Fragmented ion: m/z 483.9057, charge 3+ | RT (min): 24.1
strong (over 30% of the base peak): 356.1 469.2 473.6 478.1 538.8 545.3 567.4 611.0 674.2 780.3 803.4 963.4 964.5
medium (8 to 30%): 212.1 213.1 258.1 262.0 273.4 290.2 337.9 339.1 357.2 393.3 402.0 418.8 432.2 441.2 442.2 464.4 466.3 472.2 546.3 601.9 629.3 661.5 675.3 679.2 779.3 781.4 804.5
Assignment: QTSGIC[Carbamidomethyl]EELREK
Estimated confidence: firm
Calculated mass: 1448.6929 Da; Share of listed intensity explained: 71%; Protein: Glycerol kinase (glpK, P18157); Location: 106-117; Species: Bacillus subtilis
Interpreted peaks: 212.1 [b2-H2O], 213.1 [b2-NH3], 258.1 [y2-H2O], 273.4 [y4^2+], 337.9 [y5^2+], 356.1 [b4-H2O], 393.3 [y6-H2O^2+], 432.2 [y3], 441.2 [y11^3+], 469.2 [b5-H2O], 478.1 [prec-H2O^3+], 538.8 [y8^2+], 545.3 [y4], 546.3 [y4 M+1], 567.4 [y9^2+], 601.9 [y10-H2O^2+], 611.0 [y10^2+], 661.5 [y11^2+], 674.2 [y5], 675.3 [y5 M+1], 803.4 [y6], 804.5 [y6 M+1], 963.4 [y7], 964.5 [y7 M+1]

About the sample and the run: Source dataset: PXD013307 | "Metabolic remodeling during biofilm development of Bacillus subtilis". This one is from Bacillus subtilis subsp. subtilis NCIB 3610 = ATCC 6051 = DSM 10. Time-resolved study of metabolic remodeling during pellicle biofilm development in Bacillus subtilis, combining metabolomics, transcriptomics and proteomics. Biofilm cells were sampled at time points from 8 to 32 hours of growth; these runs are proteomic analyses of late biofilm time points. Sample conditions: strain: NCIB 3610; material: pellicle biofilm cells; time: 32 h. Digestion protease: trypsin. The data were collected using HCD fragmentation. Fragment m/z values are accurate only to about 0.5.